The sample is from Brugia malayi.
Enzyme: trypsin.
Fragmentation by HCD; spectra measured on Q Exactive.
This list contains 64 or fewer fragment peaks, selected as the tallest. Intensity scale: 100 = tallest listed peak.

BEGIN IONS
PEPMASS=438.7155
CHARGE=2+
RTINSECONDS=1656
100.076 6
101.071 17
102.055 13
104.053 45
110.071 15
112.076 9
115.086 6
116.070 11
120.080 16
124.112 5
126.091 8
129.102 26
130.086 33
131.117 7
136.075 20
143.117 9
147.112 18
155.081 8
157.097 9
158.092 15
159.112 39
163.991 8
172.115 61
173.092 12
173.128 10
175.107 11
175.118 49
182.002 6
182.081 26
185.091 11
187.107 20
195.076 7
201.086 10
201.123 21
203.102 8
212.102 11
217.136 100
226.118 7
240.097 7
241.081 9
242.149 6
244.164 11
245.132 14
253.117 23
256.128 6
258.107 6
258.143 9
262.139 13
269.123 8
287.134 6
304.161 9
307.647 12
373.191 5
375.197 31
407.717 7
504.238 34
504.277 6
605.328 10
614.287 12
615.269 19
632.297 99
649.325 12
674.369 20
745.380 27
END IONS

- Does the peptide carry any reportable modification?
  Nope.

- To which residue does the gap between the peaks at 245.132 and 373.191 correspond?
  The distance between the peaks is 128.059, which fits the residue mass of glutamine (Q), 128.059.

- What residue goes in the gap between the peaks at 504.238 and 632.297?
  The gap equals 128.059 and corresponds to glutamine (Q), which has a residue mass of 128.059.

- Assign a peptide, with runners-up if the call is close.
  MLQEAER
Conf.: 99%

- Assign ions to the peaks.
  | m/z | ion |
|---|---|
| 217.136 | a2 |
| 632.297 | y5 |
| 175.118 | y1 |
| 104.053 | imm M |
| 504.238 | y4 |
| 375.197 | y3 |
| 745.380 | y6 |
| 615.269 | y5-NH3 |
| 101.071 | imm Q |
| 158.092 | y1-NH3 |
| 245.132 | b2 |
| 102.055 | imm E |
| 173.092 | internal EA-CO |
| 307.647 | y5-H2O²⁺ |
| 614.287 | y5-H2O |
| 201.086 | internal EA |
| 304.161 | y2 |
| 240.097 | internal QE-H2O |
| 287.134 | y2-NH3 |
| 242.149 | internal LQ |
| 258.107 | internal QE |
| 373.191 | b3 |